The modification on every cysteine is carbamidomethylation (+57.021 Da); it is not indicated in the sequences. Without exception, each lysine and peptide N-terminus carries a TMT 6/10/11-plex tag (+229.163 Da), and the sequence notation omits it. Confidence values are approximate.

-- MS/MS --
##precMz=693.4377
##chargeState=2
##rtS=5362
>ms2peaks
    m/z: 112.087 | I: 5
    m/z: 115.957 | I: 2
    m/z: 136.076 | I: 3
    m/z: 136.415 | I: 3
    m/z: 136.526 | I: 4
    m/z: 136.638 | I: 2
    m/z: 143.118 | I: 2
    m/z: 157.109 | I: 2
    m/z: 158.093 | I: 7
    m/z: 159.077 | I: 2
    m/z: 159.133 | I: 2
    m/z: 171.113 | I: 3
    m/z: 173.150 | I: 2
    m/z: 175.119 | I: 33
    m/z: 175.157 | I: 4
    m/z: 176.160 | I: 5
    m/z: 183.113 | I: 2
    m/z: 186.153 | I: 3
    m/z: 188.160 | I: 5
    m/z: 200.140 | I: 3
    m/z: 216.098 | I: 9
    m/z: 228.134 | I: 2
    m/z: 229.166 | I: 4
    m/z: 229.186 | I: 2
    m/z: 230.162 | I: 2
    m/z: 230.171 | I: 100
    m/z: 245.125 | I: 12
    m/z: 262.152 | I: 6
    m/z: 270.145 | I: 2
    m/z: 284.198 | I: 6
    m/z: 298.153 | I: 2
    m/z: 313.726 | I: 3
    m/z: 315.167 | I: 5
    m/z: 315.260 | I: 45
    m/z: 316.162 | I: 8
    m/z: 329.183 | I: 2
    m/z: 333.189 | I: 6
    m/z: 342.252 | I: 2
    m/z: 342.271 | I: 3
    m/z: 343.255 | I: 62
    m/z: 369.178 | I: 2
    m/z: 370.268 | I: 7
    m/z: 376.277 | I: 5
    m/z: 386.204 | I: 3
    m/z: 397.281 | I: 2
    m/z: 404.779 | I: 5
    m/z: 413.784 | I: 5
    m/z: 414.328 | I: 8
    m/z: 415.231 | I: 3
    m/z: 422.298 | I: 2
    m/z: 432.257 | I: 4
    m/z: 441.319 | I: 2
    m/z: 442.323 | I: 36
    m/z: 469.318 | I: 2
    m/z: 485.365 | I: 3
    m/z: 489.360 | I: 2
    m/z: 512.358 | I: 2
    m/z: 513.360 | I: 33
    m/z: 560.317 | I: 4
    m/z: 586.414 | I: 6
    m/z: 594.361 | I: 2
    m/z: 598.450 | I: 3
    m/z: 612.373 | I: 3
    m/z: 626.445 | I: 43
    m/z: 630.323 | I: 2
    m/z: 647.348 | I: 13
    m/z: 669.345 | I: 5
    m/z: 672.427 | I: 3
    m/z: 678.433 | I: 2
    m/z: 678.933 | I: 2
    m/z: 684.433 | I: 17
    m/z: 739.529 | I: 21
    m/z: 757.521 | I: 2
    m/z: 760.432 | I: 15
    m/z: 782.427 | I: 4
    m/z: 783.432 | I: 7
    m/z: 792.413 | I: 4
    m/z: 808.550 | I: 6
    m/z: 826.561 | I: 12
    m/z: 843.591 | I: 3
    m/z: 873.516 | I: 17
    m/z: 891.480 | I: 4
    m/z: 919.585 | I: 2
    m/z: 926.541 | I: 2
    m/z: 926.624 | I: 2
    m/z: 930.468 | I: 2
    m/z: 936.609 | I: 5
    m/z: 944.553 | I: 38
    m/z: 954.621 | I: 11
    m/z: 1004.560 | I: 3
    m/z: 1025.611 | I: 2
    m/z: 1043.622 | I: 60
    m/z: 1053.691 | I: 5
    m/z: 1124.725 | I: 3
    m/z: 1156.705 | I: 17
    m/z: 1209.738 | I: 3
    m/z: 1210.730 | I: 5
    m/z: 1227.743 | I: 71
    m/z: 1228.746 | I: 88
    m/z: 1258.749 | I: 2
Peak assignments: 230.171 whole tag, 343.255 b1, 1043.622 y10, 315.260 a1, 626.445 b4, 944.553 y9, 442.323 b2, 175.119 y1, 513.360 b3, 739.529 b5, 873.516 y8, 684.433 precursor-H2O++, 760.432 y7, 647.348 y6, 826.561 b6, 245.125 y2-NH3, 954.621 b7, 216.098 internal-SQ, 316.162 y3-NH3, 414.328 a2, 158.093 y1-NH3, 333.189 y3, 284.198 internal-VAL, 808.550 b6-H2O, 262.152 y2, 936.609 b7-H2O, 315.167 internal-SQV, 1053.691 b8, 112.087 imm R-NH3, 560.317 y5, 432.257 y4, 171.113 internal-VA, 200.140 internal-QV-CO, 386.204 internal-SQVA, 485.365 a3, 1124.725 b9, 598.450 a4, 415.231 y4-NH3, 397.281 internal-VALI, 1025.611 y10-H2O, 143.118 internal-VA-CO, 228.134 internal-QV, 926.624 a7, 157.109 y1-H2O, 630.323 y6-NH3, 329.183 internal-ISQ, 159.077 internal-AS, 926.541 y9-H2O
Proposed sequence: IVALISQVASR
Certainty: 99%
Other candidates: none found
Elemental formula: C59[13C]4H113N16[15N]O17; Calculated mass: 1384.8605 Da; Bond coverage: 10 of 10; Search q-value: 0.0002; From protein: Methyl-accepting chemotaxis sensory transducer (Synpcc7942_1015, Q31PH4); Position in protein: 664-674; Organism: Synechococcus elongatus; Measured neutral mass: 1384.861 Da; Order taken from the database: none
Further peaks fit a co-eluting peptide: FYEIM[Oxidation]QVYGLPLK/3 at m/z 692.39, with 376.277 y1, 489.360 y2, 586.414 y3, 669.345 b3, 782.427 b4, 919.585 y6

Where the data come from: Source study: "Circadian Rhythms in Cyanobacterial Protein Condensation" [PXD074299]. The biological material was derived from Synechococcus elongatus PCC 7942 = FACHB-805. Sample conditions: strain: PCC 7942; time: dusk; extract: insoluble pellet fraction. Cleavage enzyme: trypsin. The spectra come from Orbitrap Fusion Lumos, and fragmentation was by HCD.